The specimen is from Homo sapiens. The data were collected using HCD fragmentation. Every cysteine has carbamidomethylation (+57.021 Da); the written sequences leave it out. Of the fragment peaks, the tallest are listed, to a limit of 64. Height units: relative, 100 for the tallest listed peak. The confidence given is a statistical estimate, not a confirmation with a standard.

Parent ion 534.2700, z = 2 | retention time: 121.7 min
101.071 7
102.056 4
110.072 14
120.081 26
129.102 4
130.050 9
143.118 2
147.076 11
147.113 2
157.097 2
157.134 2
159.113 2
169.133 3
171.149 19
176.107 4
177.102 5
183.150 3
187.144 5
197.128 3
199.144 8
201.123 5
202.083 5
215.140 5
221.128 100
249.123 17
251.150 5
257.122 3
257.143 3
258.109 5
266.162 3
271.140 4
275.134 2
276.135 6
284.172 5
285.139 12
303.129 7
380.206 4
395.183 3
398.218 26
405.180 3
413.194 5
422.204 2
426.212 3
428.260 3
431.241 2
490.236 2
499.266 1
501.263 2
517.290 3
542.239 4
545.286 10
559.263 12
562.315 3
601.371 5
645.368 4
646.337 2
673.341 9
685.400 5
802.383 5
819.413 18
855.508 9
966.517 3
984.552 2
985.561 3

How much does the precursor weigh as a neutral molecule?
Neutral mass = 2 × (m/z − 1.00728) = 1066.525 Da.

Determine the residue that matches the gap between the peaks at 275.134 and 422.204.
The gap equals 147.070 and corresponds to phenylalanine (F), which has a residue mass of 147.068.

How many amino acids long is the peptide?
It contains 8 residues.

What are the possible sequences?
TFFIHFQQ (prob. 99%)

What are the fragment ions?
101.071 = imm. Q | 110.072 = imm. H | 120.081 = imm. F | 130.050 = y1-NH3 | 147.076 = y1 | 221.128 = a2 | 249.123 = b2 | 251.150 = int(IH) | 257.122 = y2-H2O | 258.109 = y2-NH3 | 275.134 = y2 | 276.135 = int(FQ) | 398.218 = int(FIH) | 405.180 = y3-NH3 | 413.194 = int(HFQ) | 422.204 = y3 | 542.239 = y4-NH3 | 545.286 = int(FFIH) | 559.263 = y4 | 646.337 = b5 | 802.383 = y6-NH3 | 819.413 = y6

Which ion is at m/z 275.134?
m/z 275.134 is assigned as y2, that is, the last 2 residues (QQ), charge 1+.

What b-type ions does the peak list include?
b2 and b5.

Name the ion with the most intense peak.
m/z 221.128 is labelled a2, which refers to the first 2 residues (TF), charge 1+, minus CO.